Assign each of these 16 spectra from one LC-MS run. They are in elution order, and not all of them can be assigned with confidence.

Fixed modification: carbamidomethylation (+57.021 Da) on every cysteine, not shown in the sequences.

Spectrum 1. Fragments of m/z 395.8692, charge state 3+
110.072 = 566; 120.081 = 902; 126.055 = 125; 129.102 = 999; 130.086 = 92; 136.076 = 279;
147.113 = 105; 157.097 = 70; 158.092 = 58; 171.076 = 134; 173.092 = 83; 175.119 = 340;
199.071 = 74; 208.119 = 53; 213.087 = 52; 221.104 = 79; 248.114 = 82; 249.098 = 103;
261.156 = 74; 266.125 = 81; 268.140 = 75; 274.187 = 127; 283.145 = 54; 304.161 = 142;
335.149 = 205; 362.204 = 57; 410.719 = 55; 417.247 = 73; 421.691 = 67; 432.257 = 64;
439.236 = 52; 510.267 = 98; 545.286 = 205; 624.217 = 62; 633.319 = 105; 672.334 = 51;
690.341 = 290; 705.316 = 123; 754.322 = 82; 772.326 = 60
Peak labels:
175.119 → y1
304.161 → y2
510.267 → b4
268.140 → b2
432.257 → y3
158.092 → y1-NH3
208.119 → y3-NH3^2+
Best match: [-17.0265]-QRLEEDKER (prob. 0.90)
Elemental formula: C48H80N16O19; Precursor error: +6.1 ppm; Bonds covered: 5 of 8; Taxon: Homo sapiens; Measured neutral mass: 1184.586 Da

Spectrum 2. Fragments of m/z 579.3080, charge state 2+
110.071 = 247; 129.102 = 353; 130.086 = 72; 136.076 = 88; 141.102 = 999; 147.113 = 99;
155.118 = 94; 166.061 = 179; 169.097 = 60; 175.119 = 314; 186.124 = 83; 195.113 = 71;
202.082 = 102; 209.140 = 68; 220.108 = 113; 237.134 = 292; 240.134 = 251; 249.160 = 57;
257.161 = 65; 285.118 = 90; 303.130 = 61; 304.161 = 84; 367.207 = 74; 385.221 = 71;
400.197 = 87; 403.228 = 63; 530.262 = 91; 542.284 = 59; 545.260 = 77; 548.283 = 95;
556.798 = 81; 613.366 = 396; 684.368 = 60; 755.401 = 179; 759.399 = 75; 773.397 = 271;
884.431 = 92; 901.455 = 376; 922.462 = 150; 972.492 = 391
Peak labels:
901.455 → y7
175.119 → y1
773.397 → y6
240.134 → b2-NH3
884.431 → y7-NH3
304.161 → y2
367.207 → b3-H2O
385.221 → b3
257.161 → b2
Best match: QKQRPSEER (prob. 0.90)
Elemental formula: C46H80N18O17; Precursor error: +5.7 ppm; Bonds covered: 4 of 8; Measured neutral mass: 1156.601 Da

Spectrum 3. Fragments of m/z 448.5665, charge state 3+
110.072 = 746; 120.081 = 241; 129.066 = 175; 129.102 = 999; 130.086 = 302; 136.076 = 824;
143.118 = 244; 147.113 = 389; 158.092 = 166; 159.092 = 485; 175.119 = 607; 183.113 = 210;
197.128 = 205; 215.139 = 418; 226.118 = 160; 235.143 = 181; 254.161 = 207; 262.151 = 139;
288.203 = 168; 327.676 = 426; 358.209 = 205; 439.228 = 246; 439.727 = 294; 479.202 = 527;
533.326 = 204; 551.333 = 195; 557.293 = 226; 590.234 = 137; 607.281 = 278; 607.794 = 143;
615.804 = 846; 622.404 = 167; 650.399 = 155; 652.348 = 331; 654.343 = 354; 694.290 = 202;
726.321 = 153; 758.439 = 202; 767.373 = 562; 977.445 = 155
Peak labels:
615.804 → y11^2+
175.119 → y1
479.202 → y4
694.290 → y6
551.333 → b5
622.404 → a6
158.092 → y1-NH3
650.399 → b6
977.445 → y9
262.151 → y2
590.234 → y5-NH3
Best match: IPRPSVSQGCSR (prob. 0.99)
Elemental formula: C54H94N20O18S; Precursor error: +0.1 ppm; Bonds covered: 7 of 11; Taxon: Homo sapiens; Measured neutral mass: 1342.678 Da

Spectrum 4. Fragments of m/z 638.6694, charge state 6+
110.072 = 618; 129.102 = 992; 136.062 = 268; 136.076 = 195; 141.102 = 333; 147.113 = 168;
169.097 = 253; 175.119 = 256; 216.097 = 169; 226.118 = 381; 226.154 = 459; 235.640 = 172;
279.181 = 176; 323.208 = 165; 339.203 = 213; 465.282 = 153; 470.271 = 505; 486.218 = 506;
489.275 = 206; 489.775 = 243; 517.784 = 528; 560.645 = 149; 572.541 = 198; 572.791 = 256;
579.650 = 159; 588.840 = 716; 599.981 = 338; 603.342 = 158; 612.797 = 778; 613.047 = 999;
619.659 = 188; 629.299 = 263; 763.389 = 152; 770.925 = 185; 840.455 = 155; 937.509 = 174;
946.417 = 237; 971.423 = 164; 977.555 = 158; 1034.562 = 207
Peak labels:
588.840 → y11^2+
110.072 → imm. H
470.271 → y4
226.154 → b2
175.119 → y1
770.925 → b16^2+
279.181 → b3-H2O
235.640 → y4^2+
323.208 → internal PPK
465.282 → b5
Best match: KPAPAPPKPGNPPPGHPGGQSSSGTSQHPPSLSPKPPTR (prob. 0.60)
Measured neutral mass: 3825.973 Da

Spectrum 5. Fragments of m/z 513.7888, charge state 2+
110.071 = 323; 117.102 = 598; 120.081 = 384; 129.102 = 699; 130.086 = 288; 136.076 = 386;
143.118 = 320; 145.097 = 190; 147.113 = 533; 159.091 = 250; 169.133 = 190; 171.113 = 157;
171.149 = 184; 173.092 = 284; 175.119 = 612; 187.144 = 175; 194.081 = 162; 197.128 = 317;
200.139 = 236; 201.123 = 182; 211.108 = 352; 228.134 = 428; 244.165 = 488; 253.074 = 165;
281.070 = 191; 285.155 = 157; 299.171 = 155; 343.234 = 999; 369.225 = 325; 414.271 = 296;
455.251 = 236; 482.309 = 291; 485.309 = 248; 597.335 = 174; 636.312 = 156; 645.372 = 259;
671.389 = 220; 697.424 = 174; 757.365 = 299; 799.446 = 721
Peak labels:
343.234 → y3
799.446 → y8
129.102 → y1-H2O
147.113 → y1
228.134 → b2
211.108 → b2-NH3
414.271 → y4
130.086 → y1-NH3
159.091 → imm. W
485.309 → y5
200.139 → a2
671.389 → y6
285.155 → b3
Best match: VQGAWAAPVK (prob. 0.99)
Elemental formula: C48H75N13O12; Precursor error: -2.7 ppm; Bonds covered: 7 of 9; Taxon: Homo sapiens; Measured neutral mass: 1025.563 Da
Apparently also in the isolation window: TAVCDIPPR, 2+, precursor 514.76. Ions: b2 173.092, y1 175.119, y3 369.225, y4 482.309, y5 597.335, y6 757.365

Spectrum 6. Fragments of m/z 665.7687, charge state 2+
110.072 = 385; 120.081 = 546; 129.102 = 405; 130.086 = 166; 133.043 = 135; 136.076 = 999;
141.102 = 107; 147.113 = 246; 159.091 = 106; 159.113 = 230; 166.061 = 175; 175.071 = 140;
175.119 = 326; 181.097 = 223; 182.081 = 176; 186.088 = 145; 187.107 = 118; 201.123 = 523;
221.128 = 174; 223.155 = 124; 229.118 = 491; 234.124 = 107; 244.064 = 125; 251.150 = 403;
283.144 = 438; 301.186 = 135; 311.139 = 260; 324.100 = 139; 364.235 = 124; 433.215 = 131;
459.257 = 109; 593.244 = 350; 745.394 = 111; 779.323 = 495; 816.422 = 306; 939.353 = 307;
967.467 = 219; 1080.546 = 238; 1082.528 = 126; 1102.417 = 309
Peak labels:
136.076 → imm. Y
201.123 → a2
779.323 → y6
229.118 → b2
593.244 → y5
175.119 → y1
1102.417 → y8
939.353 → y7
133.043 → imm. C(cam)
433.215 → y4
159.091 → imm. W
Best match: VEYCWCNSGR (prob. 0.99)
Elemental formula: C55H79N17O18S2; Precursor error: -0.1 ppm; Bonds covered: 6 of 9; Taxon: Homo sapiens; Measured neutral mass: 1329.523 Da

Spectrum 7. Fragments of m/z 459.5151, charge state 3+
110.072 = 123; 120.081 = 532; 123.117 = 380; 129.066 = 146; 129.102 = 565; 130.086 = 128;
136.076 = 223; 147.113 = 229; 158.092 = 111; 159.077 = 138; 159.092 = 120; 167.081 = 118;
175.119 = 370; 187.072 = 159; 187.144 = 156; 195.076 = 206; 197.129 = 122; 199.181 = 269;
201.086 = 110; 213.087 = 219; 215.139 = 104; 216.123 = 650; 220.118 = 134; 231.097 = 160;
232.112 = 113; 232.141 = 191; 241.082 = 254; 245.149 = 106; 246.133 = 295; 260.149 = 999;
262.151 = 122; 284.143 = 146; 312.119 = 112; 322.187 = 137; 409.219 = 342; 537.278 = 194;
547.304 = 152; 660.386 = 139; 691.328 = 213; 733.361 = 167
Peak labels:
175.119 → y1
232.141 → y2
187.072 → b2
159.077 → a2
158.092 → y1-NH3
Best match: DADADAGGGADGGDGR (prob. 0.60)
Measured neutral mass: 1375.523 Da

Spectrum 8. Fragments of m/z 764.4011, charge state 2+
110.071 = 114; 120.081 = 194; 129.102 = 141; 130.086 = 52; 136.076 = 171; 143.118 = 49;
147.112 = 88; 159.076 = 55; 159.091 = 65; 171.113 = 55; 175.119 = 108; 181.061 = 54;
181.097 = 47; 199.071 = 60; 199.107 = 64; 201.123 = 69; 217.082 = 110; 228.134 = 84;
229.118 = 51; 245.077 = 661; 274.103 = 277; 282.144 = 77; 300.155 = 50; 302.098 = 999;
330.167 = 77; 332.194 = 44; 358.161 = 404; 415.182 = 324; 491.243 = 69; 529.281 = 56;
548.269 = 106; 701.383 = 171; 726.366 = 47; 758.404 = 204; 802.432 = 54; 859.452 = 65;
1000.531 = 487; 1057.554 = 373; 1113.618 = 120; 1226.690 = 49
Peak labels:
358.161 → b3
1057.554 → y9
136.076 → imm. Y
129.102 → y1-H2O
147.112 → y1
330.167 → a3
201.123 → a2
529.281 → y9^2+
130.086 → y1-NH3
229.118 → b2
Best match: DLEILSIM[+15.9949]LYSSK (prob. 0.90)
Elemental formula: C68H114N14O23S; Precursor error: -1.7 ppm; Bonds covered: 4 of 12; Taxon: Homo sapiens; Measured neutral mass: 1526.788 Da

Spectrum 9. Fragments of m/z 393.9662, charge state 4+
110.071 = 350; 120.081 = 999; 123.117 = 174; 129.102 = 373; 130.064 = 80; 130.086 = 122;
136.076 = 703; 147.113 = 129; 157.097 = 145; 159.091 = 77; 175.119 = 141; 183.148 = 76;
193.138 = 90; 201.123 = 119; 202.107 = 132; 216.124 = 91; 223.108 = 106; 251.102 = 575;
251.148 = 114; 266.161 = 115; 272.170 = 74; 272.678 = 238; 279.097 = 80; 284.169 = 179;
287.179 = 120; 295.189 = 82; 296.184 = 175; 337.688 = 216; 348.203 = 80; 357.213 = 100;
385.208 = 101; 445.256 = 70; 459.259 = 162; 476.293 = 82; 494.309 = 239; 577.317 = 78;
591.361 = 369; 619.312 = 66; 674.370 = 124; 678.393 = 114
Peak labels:
120.081 → imm. F
136.076 → imm. Y
251.102 → internal YS
129.102 → y1-H2O
591.361 → y5
110.071 → imm. H
494.309 → y4
284.169 → y2
296.184 → y5^2+
147.113 → y1
130.086 → y1-NH3
266.161 → y2-H2O
251.148 → internal LH
678.393 → y6
223.108 → internal YS-CO
357.213 → b3
279.097 → internal DY
348.203 → internal PLH
445.256 → internal PPLH
Best match: LKDLFDYSPPLHK (prob. 0.99)
Elemental formula: C75H113N17O20; Precursor error: +0.6 ppm; Bonds covered: 6 of 12; Taxon: Homo sapiens; Measured neutral mass: 1571.836 Da

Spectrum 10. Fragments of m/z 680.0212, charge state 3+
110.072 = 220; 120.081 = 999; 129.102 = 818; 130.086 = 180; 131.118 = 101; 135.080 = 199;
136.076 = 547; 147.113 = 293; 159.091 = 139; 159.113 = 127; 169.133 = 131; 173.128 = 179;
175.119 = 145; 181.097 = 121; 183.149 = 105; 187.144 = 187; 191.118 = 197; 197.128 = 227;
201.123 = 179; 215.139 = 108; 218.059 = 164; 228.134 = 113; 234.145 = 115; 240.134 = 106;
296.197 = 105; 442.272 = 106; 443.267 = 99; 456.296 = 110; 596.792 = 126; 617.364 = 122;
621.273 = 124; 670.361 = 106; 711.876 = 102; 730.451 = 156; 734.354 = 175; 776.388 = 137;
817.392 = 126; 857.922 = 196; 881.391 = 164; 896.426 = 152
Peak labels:
120.081 → imm. F
129.102 → y1-H2O
147.113 → y1
130.086 → y1-NH3
734.354 → y6
881.391 → y7
817.392 → y7-CH4SO
596.792 → y10^2+
621.273 → y5
296.197 → internal PVV
443.267 → internal PVVF
Best match: STKPVVFSPTLM[+15.9949]LTDEEK (prob. 0.90)
Elemental formula: C90H148N20O31S; Precursor error: +3.8 ppm; Bonds covered: 5 of 17; Taxon: Homo sapiens; Measured neutral mass: 2037.042 Da

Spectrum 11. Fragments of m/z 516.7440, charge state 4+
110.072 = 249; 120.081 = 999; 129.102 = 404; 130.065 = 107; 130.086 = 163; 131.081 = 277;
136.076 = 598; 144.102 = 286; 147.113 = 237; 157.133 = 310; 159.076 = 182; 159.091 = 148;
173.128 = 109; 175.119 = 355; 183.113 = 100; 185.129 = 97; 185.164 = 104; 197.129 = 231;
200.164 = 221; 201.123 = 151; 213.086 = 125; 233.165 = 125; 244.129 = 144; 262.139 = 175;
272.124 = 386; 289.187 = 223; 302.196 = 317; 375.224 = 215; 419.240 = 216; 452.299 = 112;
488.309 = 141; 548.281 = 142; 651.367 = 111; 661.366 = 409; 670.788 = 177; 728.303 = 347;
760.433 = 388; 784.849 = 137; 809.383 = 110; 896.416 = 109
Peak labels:
120.081 → imm. F
175.119 → y1
728.303 → y11^2+
110.072 → imm. H
197.129 → a2
670.788 → y10^2+
784.849 → y12^2+
809.383 → y6
896.416 → y7
Best match: [-17.0265]-QIISALDFCHSHSICHR (prob. 0.90)
Elemental formula: C88H134N28O26S2; Precursor error: +0.2 ppm; Bonds covered: 6 of 16; Taxon: Homo sapiens; Measured neutral mass: 2062.947 Da

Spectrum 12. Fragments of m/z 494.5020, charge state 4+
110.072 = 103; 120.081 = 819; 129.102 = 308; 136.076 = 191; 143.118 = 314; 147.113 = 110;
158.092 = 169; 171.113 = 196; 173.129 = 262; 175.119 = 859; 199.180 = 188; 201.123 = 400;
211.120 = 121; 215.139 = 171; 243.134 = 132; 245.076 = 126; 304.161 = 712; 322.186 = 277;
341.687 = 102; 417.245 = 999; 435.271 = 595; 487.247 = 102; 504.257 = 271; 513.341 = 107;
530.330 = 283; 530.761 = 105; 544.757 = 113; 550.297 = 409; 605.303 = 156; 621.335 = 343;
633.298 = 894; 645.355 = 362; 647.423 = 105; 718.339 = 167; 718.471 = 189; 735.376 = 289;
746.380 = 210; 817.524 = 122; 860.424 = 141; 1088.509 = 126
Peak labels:
417.245 → y3
175.119 → y1
304.161 → y2
645.355 → y5
530.330 → y4
158.092 → y1-NH3
1088.509 → b9
544.757 → b9^2+
Best match: KEEKEDEISLEDLIER (prob. 0.90)
Elemental formula: C83H139N21O34; Precursor error: -0.2 ppm; Bonds covered: 6 of 15; Taxon: Homo sapiens; Measured neutral mass: 1973.979 Da

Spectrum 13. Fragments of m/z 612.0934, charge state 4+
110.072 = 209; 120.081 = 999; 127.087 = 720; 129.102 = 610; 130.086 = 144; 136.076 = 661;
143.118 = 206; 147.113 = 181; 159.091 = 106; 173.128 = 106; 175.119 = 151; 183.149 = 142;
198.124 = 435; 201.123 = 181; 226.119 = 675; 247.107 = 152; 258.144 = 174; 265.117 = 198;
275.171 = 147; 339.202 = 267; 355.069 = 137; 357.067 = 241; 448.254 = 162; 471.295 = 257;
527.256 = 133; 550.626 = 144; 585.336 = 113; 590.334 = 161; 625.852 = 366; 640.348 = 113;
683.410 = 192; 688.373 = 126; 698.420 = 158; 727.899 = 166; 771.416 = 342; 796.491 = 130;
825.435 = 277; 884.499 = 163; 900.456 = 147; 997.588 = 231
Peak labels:
136.076 → imm. Y
129.102 → y1-H2O
825.435 → y14^2+
339.202 → internal PQL
110.072 → imm. H
683.410 → b7
147.113 → y1
258.144 → y2-NH3
900.456 → y7
275.171 → y2
550.626 → y14^3+
130.086 → y1-NH3
527.256 → y4
796.491 → b8
Best match: VKPTGSILPPQLLNSPYLHDQK (prob. 0.90)
Elemental formula: C112H181N29O32; Precursor error: +0.7 ppm; Bonds covered: 6 of 21; Taxon: Homo sapiens; Measured neutral mass: 2444.344 Da

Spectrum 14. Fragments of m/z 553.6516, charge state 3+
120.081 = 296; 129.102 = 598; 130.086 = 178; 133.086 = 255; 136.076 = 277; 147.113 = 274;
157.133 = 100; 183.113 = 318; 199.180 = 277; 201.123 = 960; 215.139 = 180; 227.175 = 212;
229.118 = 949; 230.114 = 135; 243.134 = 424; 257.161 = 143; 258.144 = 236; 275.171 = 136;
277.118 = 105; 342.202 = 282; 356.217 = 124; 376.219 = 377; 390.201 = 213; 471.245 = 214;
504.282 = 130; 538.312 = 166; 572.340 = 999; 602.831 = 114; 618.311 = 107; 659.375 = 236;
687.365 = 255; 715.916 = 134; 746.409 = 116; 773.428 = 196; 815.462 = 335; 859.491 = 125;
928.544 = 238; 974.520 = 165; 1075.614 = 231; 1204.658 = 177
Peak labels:
201.123 → a2
229.118 → b2
815.462 → y7
342.202 → b3
928.544 → y8
659.375 → y11^2+
1075.614 → y9
715.916 → y12^2+
Best match: DLINKM[+15.9949]LTINPSKR (prob. 0.85)
Elemental formula: C71H127N21O22S; Precursor error: +8.7 ppm; Bonds covered: 5 of 13; Taxon: Homo sapiens; Measured neutral mass: 1657.933 Da

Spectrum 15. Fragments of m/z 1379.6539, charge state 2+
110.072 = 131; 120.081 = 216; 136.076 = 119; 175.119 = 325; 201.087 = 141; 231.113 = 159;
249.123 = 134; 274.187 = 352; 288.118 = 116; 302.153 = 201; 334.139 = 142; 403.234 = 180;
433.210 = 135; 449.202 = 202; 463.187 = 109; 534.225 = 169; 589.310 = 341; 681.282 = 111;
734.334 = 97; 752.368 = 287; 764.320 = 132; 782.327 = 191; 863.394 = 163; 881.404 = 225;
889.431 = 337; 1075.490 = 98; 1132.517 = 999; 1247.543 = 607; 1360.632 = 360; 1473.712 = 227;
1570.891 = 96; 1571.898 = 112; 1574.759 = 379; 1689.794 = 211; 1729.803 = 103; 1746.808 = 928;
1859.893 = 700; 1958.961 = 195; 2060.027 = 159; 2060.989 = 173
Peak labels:
1132.517 → y9
1746.808 → y15
1859.893 → y16
1247.543 → y10
1574.759 → y13
1360.632 → y11
274.187 → y2
589.310 → y4
889.431 → y6
175.119 → y1
752.368 → y5
1473.712 → y12
881.404 → b8-H2O
120.081 → imm. F
1689.794 → y14
449.202 → b4
302.153 → b3-H2O
1958.961 → y17
403.234 → y3
231.113 → b2-H2O
201.087 → internal AE
249.123 → b2
110.072 → imm. H
136.076 → imm. Y
288.118 → internal AES
681.282 → b6-H2O
1075.490 → y8
Best match: FTAESYTVLGDTLIDGGEHYWEVR (prob. 0.99)
Elemental formula: C125H180N30O41; Precursor error: +0.4 ppm; Bonds covered: 18 of 23; Taxon: Homo sapiens; Measured neutral mass: 2757.293 Da

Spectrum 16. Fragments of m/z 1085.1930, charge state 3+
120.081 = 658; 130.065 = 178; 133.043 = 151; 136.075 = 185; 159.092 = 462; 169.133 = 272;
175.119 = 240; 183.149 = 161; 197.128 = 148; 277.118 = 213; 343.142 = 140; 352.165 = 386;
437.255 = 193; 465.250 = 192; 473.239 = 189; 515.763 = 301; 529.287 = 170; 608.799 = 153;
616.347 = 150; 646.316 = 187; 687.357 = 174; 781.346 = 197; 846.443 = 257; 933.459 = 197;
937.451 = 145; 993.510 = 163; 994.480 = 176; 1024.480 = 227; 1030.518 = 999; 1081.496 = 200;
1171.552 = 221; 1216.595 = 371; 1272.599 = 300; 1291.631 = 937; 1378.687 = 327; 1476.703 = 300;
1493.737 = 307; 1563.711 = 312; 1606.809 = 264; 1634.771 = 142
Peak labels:
1030.518 → y10
120.081 → imm. F
159.092 → imm. W
1216.595 → y11
515.763 → y10^2+
175.119 → y1
933.459 → y9
136.075 → imm. Y
608.799 → y11^2+
Best match: YGVPSLEELGFDTDGLSSAVWPGGETEALTR (prob. 0.60)
Measured neutral mass: 3252.557 Da

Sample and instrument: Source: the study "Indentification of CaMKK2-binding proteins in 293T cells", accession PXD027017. Sample organism: Homo sapiens. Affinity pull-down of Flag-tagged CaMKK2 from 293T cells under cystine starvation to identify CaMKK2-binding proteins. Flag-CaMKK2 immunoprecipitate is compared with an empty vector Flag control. The sample: strain: HEK293T; material: cells; genotype: overexpression of Flag-CaMKK2; treatment: pull-down with bait Flag-CaMKK2; extract: anti-Flag immunoprecipitate. Cleavage enzyme: trypsin. Acquisition details: instrument Q Exactive, fragmentation HCD.